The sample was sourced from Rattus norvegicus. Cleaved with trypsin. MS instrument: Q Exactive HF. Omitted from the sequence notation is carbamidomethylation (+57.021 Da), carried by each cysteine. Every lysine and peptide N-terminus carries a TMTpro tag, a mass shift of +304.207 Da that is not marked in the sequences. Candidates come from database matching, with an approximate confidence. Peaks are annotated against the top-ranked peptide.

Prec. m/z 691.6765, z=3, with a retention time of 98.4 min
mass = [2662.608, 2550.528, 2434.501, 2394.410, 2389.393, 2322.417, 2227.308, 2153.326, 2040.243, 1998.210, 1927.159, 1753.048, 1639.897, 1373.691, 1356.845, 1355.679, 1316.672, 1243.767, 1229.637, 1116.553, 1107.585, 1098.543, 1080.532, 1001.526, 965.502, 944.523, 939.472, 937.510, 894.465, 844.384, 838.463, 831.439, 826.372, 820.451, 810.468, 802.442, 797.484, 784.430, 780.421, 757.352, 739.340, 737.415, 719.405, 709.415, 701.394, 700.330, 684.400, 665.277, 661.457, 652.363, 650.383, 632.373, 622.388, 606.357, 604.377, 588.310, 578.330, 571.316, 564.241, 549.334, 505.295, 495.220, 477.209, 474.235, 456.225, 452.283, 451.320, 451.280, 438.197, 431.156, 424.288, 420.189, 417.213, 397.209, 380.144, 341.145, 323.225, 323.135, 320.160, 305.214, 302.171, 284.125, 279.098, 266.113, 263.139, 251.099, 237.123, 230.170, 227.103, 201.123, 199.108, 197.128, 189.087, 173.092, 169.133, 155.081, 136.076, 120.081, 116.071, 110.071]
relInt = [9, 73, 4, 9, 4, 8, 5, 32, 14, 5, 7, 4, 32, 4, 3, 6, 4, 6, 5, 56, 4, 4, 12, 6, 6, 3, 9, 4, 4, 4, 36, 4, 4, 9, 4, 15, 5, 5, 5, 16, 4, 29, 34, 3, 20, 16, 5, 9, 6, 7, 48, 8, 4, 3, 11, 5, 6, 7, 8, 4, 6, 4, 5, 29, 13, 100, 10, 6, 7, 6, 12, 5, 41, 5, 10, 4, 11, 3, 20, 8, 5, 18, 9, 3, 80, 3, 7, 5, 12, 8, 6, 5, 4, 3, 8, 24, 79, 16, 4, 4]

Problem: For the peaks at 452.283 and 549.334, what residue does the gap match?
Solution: Spacing 97.051 -> proline (P), residue mass 97.053.

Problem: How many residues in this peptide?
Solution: It has 17 residues.

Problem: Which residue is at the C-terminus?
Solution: F, that is, phenylalanine.

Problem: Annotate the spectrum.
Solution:
263.139,y2
320.160,y3
417.213,y4
474.235,y5
700.330,y7
757.352,y8
844.384,y9
452.283,b1
549.334,b2
650.383,b3
737.415,b4
838.463,b5
1001.526,b6
1116.553,b7
1229.637,b8
1316.672,b9
1373.691,b10
739.340,y8-H2O
826.372,y9-H2O
632.373,b3-H2O
719.405,b4-H2O
820.451,b5-H2O
1098.543,b7-H2O
1355.679,b10-H2O
424.288,a1
622.388,a3
810.468,a5
155.081,internal GP
189.087,internal TS
199.108,internal PT
201.123,internal LS
227.103,internal PE
266.113,internal GPE-H2O
279.098,internal YD
284.125,internal GPE
341.145,internal GPEG
380.144,internal TYD
438.197,internal PEGPG
665.277,internal PTSTYD
120.081,imm(F)
136.076,imm(Y)
305.214,tag ion

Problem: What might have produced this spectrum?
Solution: FPTSTYDLSGPEGPGPF
Est. probability: 0.99